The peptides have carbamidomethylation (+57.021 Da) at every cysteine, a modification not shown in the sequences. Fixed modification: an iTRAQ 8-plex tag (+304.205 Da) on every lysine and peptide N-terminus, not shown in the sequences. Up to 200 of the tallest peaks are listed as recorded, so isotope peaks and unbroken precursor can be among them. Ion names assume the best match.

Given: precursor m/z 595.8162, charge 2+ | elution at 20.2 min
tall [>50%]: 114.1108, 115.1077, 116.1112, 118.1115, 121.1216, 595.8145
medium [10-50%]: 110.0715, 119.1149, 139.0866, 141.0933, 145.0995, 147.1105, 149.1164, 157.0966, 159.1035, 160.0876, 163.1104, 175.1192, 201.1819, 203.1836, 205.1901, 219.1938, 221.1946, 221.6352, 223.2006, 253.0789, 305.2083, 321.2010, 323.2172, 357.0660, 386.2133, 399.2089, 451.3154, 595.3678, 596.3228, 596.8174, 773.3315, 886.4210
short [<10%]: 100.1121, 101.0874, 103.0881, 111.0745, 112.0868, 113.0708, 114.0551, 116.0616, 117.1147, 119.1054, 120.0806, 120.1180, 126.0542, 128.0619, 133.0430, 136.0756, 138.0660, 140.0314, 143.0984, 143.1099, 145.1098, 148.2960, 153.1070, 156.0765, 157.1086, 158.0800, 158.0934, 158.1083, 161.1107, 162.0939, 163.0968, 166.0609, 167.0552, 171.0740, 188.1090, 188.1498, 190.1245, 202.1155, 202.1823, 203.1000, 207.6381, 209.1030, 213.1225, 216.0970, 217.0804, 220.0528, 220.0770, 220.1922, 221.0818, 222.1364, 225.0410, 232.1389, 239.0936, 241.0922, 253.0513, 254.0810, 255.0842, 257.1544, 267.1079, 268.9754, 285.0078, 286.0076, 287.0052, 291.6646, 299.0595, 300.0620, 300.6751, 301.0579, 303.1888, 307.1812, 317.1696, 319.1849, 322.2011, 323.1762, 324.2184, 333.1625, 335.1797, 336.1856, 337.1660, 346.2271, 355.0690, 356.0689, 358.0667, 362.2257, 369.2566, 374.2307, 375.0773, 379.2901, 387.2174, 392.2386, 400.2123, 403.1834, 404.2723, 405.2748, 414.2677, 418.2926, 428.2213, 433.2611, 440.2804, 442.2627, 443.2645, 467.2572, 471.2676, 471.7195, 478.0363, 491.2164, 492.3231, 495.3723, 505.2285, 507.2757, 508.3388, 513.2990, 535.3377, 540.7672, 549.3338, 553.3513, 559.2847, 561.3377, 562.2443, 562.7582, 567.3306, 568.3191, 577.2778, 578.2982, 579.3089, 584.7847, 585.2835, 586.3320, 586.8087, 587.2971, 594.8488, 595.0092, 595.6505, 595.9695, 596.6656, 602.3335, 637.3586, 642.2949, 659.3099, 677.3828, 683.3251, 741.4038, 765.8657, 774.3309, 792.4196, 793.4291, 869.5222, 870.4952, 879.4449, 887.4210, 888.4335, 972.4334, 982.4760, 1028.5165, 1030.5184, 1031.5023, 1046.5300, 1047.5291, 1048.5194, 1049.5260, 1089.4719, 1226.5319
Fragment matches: 175.1192 [y1+ +R], 399.2089 [y3+ +SH], 642.2949 [y5+ +QD], 773.3315 [y6+ +M], 418.2926 [b1+ +L], 549.3338 [b2+ +M], 677.3828 [b3+ +Q], 792.4196 [b4+ +D], 879.4449 [b5+ +S], 157.1086 [y1-H2O+], 158.0934 [y1-NH3+], 586.8087 [precursor-H2O++], 587.2971 [precursor-NH3++], 595.8145 [precursor++], 110.0715 [imm H], 112.0868 [imm R-NH3], 114.1108 [reporter], 115.1077 [reporter], 116.1112 [reporter], 117.1147 [reporter], 118.1115 [reporter], 119.1054 [reporter], 119.1149 [reporter], 120.1180 [reporter], 121.1216 [reporter], 111.0745 [imm H 13C], 400.2123 [y3+ 13C], 774.3309 [y6+ 13C], 793.4291 [b4+ 13C]
Interpretation: LMQDSHR, favoured, 80% or another sequence or form, outside chance, 20%

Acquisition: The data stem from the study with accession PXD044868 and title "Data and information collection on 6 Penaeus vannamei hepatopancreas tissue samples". The sample analysed here came from Penaeus vannamei. Recorded for this sample: material: hepatopancreas; treatment: white spot syndrome virus infection; time: 12 h post infection. Proteolysis: trypsin. Acquisition was done on Q Exactive HF.